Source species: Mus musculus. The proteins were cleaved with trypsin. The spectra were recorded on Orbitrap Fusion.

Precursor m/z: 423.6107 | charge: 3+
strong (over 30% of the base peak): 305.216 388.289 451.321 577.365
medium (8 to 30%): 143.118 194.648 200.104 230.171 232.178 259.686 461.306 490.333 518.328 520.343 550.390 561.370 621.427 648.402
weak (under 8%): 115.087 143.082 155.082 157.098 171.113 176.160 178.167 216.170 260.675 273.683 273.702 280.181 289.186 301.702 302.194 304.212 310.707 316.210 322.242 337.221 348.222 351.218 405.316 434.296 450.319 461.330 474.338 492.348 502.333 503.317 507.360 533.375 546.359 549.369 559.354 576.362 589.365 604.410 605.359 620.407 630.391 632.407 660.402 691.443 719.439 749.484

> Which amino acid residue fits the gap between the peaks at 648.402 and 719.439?
They sit 71.037 apart, and that matches alanine (A) (residue mass 71.037).

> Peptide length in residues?
7 residues.

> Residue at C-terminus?
Lysine, written K.

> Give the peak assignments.
451.321,y1 +K[TMTpro]
550.390,y2 +V
621.427,y3 +A
749.484,y5 +GA
520.343,b2 +SK[TMTpro]
260.675,b2²⁺
577.365,b3 +G
289.186,b3²⁺
648.402,b4 +A
719.439,b5 +A
434.296,y1-NH3
502.333,b2-H2O
503.317,b2-NH3
559.354,b3-H2O
280.181,b3-H2O²⁺
630.391,b4-H2O
351.218,b5-H2O²⁺
492.348,a2
549.369,a3
620.407,a4
691.443,a5
115.087,AA-CO internal
143.082,AA internal
143.118,AV-CO internal
171.113,AV internal
200.104,GAA internal
490.333,K[TMTpro]G internal
561.370,K[TMTpro]GA internal
632.407,K[TMTpro]GAA internal
305.216,intact tag

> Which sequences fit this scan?
SK[TMTpro]GAAVK[TMTpro]
Match probability: 95%
Competing matches: none close

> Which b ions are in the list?
b2, b3, b4 and b5.

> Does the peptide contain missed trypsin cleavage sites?
1 left uncut: after K2.

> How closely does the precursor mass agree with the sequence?
From the calculated m/z, 423.6109, an error of -0.5 ppm follows.